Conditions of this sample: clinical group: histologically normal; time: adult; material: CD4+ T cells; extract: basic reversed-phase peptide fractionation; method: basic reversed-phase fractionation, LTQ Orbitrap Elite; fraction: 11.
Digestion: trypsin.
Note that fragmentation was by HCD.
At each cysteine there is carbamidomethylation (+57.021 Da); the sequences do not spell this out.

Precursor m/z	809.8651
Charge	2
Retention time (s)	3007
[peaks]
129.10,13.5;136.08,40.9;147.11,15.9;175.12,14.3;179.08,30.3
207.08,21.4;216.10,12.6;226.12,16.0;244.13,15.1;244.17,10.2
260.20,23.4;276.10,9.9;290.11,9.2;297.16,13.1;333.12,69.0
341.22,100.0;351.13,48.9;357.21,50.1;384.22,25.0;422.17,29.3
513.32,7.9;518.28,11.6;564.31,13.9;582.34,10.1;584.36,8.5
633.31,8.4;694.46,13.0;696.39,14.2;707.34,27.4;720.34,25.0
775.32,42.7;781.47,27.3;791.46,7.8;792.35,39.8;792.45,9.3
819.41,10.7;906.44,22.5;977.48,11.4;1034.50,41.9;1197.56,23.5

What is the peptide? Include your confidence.
[Carbamyl]-YSGAYGASVSDEELK (confidence 99%)

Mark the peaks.
y1 +K at 147.11, y2 +L at 260.20, y4 +EE at 518.28, y5 +D at 633.31, y6 +S at 720.34, y7 +V at 819.41, y8 +S at 906.44, y9 +A at 977.48, y10 +G at 1034.50, y11 +Y at 1197.56, b1 +[Carbamyl]-Y at 207.08, b3 +SG at 351.13, b4 +A at 422.17, y1-H2O at 129.10, b2-H2O at 276.10, b3-H2O at 333.12, a1 at 179.08, int SGA at 216.10, imm(Y) at 136.08

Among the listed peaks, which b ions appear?
b1, b3 and b4.

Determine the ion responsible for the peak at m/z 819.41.
m/z 819.41 is assigned as y7, that is, the last 7 residues (VSDEELK), charge 1+.

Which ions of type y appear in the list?
y1, y2, y4, y5, y6, y7, y8, y9, y10 and y11.